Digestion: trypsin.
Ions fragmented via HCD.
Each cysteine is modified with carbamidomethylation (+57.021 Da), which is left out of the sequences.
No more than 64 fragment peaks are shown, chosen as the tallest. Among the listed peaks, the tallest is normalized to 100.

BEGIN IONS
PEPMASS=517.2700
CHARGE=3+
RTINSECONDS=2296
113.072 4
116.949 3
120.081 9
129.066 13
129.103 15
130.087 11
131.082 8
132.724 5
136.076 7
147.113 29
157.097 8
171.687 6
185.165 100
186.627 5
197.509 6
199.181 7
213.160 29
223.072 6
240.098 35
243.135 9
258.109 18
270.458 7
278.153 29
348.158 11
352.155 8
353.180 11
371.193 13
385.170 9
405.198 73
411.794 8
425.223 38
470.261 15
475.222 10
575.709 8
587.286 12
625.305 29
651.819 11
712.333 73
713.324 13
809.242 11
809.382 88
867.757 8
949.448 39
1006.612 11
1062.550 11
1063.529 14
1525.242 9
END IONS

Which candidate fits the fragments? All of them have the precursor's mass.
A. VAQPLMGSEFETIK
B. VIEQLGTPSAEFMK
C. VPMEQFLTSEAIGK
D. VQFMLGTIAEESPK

B fits best. Looking at matched b and y ions, we get 1 for A, 9 for B, 1 for C and 1 for D.

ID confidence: firm, 99%
Fragment matches: 120.081 imm(F), 129.103 y1-18, 130.087 y1-17, 147.113 y1, 185.165 a2, 213.160 b2, 240.098 EQ-18 internal, 243.135 IE internal, 258.109 EQ internal, 278.153 y2, 348.158 y6-17^2+, 353.180 IEQ-18 internal, 371.193 IEQ internal, 385.170 PSAE internal, 405.198 y7^2+, 425.223 y3, 470.261 b4, 475.222 y9-18^2+, 625.305 y5, 712.333 y6, 809.382 y7, 949.448 y9-18, 1063.529 y10-17